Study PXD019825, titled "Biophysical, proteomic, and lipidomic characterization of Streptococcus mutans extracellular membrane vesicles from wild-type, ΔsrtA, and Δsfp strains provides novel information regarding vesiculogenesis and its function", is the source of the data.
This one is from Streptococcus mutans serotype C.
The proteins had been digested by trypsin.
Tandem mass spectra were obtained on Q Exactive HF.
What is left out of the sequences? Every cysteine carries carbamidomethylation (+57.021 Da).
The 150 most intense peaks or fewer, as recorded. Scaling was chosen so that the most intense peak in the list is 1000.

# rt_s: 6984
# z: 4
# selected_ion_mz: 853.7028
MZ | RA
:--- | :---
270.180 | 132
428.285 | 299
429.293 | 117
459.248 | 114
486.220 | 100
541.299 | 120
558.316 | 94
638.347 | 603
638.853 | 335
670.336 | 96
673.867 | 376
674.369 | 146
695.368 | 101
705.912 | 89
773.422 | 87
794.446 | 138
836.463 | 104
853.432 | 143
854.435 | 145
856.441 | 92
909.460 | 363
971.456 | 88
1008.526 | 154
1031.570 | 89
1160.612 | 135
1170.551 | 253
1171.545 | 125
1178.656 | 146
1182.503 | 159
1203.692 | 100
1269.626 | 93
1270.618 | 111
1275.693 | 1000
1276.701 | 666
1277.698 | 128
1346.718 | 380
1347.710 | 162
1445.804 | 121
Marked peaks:
459.248,y3
558.316,y4
695.368,y5
794.446,y6
909.460,y7
1008.526,y8
1178.656,y10
1275.693,y11
638.347,y11²⁺
1346.718,y12
673.867,y12²⁺
1445.804,y13
541.299,b5
670.336,b6
856.441,b8
971.456,b9
1170.551,b11
1269.626,b12
1160.612,y10-H2O
270.180,internal GLV
486.220,internal ENIE
638.853,y11²⁺ 13C
674.369,y12²⁺ 13C
1171.545,b11 13C
1276.701,y11 13C
1277.698,y11 13C2
1347.710,y12 13C
First choice: IAENIESVDAQVIDAEGLVVAPGLVDVHVHFR
Assignment confidence: 99%
Other possibilities: none
Chemical formula: C152H243N41O48
Precursor mass error: -0.4 ppm
Intensity explained: 81%
Bond coverage: 16 of 31
Organism: Streptococcus mutans